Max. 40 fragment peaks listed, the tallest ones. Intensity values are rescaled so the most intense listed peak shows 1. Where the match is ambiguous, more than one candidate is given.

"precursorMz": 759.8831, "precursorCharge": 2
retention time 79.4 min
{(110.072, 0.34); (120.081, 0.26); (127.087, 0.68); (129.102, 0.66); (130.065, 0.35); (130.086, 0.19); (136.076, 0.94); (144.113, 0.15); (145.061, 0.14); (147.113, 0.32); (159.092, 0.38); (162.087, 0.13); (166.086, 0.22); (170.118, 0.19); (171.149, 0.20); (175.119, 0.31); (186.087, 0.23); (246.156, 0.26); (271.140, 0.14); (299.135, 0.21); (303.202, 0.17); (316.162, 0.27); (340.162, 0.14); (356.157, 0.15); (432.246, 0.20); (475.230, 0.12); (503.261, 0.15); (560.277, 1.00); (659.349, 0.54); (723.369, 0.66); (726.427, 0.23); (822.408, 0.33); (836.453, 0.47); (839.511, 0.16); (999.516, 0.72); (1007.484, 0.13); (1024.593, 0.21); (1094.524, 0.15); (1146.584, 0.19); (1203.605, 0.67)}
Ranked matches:
* SGK[+43.0058]GFYIYQEGVK (prob. 0.90)
PTMs: carbamylation on K3 | Error: +0.1 ppm | Cleavages seen: 9 of 12 | Source protein: Trifunctional enzyme subunit alpha, mitochondrial (HADHA, P40939) | Location: 632-644 | Neutral mass: 1517.752 Da
Assigned peaks:
120.081	Imm-F
129.102	y1-18
130.086	y1-17
136.076	Imm-Y
145.061	b2
147.113	y1
299.135	b3-17
303.202	y3
316.162	b3
356.157	b4-17
432.246	y4
723.369	y6
836.453	y7
999.516	y8
1146.584	y9
1203.605	y10

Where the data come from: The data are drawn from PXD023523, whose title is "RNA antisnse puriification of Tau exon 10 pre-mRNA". Sample origin: Homo sapiens. Conditions of this sample: strain: SH-SY5Y; material: cells; genotype: stably expressing Tau minigene; treatment: Tau minigene pre-mRNA probe pull-down; extract: RNA antisense purification after UV crosslinking. The peptides result from digestion with trypsin. The spectra come from Q Exactive HF, and fragmentation was by HCD.